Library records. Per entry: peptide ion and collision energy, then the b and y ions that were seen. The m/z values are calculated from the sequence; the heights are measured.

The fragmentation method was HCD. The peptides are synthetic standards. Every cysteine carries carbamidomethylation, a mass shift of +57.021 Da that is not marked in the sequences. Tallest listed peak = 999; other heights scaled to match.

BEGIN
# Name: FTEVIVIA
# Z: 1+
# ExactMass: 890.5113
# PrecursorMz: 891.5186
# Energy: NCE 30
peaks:
203.139 : 80 y2, 249.123 : 230 b2, 378.166 : 779 b3, 477.234 : 999 b4, 590.318 : 500 b5, 689.387 : 150 b6
END

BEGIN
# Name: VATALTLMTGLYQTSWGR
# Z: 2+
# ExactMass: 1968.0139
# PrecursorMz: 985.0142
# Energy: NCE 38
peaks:
171.113 : 280 b2, 175.119 : 470 y1, 232.140 : 120 y2, 272.160 : 430 b3, 343.198 : 80 b4, 418.220 : 250 y3, 456.282 : 70 b5, 505.252 : 280 y4,
606.299 : 320 y5, 734.358 : 250 y6, 897.421 : 490 y7, 1010.505 : 230 y8, 1067.527 : 949 y9, 1168.575 : 959 y10, 1299.615 : 999 y11, 1412.699 : 280 y12,
1513.747 : 519 y13, 1626.831 : 120 y14
END

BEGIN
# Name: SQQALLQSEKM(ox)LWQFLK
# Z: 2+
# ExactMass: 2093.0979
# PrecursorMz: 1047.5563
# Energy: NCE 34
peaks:
147.113 : 310 y1, 216.098 : 539 b2, 260.197 : 260 y2, 344.156 : 649 b3, 407.265 : 290 y3, 415.194 : 999 b4, 528.278 : 460 b5, 535.324 : 260 y4,
630.816 : 90 b11(2+), 641.362 : 210 b6, 721.403 : 240 y5, 727.379 : 110 y11(2+), 769.420 : 140 b7, 780.398 : 130 b13(2+), 783.921 : 80 y12(2+), 834.487 : 230 y6,
840.463 : 130 y13(2+), 875.982 : 90 y14(2+), 1109.618 : 140 y8, 1260.625 : 120 b11, 1325.692 : 340 y10, 1373.709 : 80 b12, 1453.751 : 250 y11, 1566.835 : 220 y12,
1679.919 : 90 y13
END

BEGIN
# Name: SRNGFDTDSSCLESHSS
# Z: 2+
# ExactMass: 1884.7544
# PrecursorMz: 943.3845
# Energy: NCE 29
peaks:
330.141 : 583 y3, 417.173 : 583 y4, 546.215 : 166 y5, 659.299 : 166 y6, 677.300 : 500 b6, 778.818 : 166 b14(2+), 847.347 : 583 b15(2+), 890.863 : 999 b16(2+),
893.375 : 500 b8, 899.868 : 166 y16(2+), 993.394 : 166 y9, 1067.439 : 166 b10, 1209.469 : 166 y11, 1340.554 : 166 b12, 1469.596 : 666 b13, 1556.628 : 500 b14
END

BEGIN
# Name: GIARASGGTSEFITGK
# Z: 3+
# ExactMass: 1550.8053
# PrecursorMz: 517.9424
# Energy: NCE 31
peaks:
147.113 : 210 y1, 171.113 : 230 b2, 204.134 : 390 y2, 283.171 : 40 y5(2+), 305.182 : 899 y3, 386.209 : 30 b9(2+), 418.266 : 410 y4, 469.288 : 30 b5,
556.320 : 160 b6, 565.334 : 859 y5, 613.342 : 190 b7, 655.839 : 40 y13(2+), 670.363 : 559 b8, 691.357 : 999 y14(2+), 694.377 : 460 y6, 771.411 : 330 b9,
781.409 : 559 y7, 858.443 : 150 b10, 882.457 : 40 y8, 987.485 : 170 b11, 996.500 : 30 y10, 1134.554 : 40 b12
END

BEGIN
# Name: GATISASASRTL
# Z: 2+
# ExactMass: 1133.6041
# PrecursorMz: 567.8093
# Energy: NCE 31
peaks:
129.066 : 10 b2, 132.102 : 30 y1, 230.114 : 310 b3, 233.150 : 60 y2, 343.198 : 40 b4, 389.251 : 30 y3, 430.230 : 40 b5, 476.283 : 120 y4,
501.267 : 20 b6, 547.320 : 150 y5, 634.352 : 400 y6, 705.389 : 360 y7, 792.421 : 999 y8, 902.469 : 40 b10, 905.505 : 110 y9, 1006.553 : 20 y10
END

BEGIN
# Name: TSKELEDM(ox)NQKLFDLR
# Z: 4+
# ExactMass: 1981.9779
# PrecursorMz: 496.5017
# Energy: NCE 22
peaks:
175.119 : 16 y1, 189.087 : 129 b2, 275.653 : 48 y4(2+), 280.158 : 48 b5(2+), 288.203 : 693 y2, 332.195 : 48 y5(2+), 344.679 : 177 b6(2+), 394.210 : 64 y9(3+),
396.242 : 48 y6(2+), 402.193 : 113 b7(2+), 403.230 : 193 y3, 432.552 : 161 y10(3+), 440.875 : 64 b11(3+), 446.225 : 64 b4, 460.272 : 32 y7(2+), 475.566 : 48 y11(3+),
475.710 : 48 b8(2+), 478.570 : 32 b12(3+), 513.261 : 32 y12(3+), 517.293 : 226 y8(2+), 532.732 : 32 b9(2+), 550.298 : 258 y4, 559.309 : 113 b5, 565.935 : 145 b14(3+),
590.811 : 193 y9(2+), 596.761 : 32 b10(2+), 598.973 : 483 y14(3+), 627.984 : 999 y15(3+), 648.324 : 644 y10(2+), 660.809 : 161 b11(2+), 663.382 : 97 y5, 688.351 : 81 b6,
712.846 : 177 y11(2+), 717.351 : 145 b12(2+), 769.388 : 16 y12(2+), 803.378 : 48 b7, 833.909 : 48 y13(2+)
END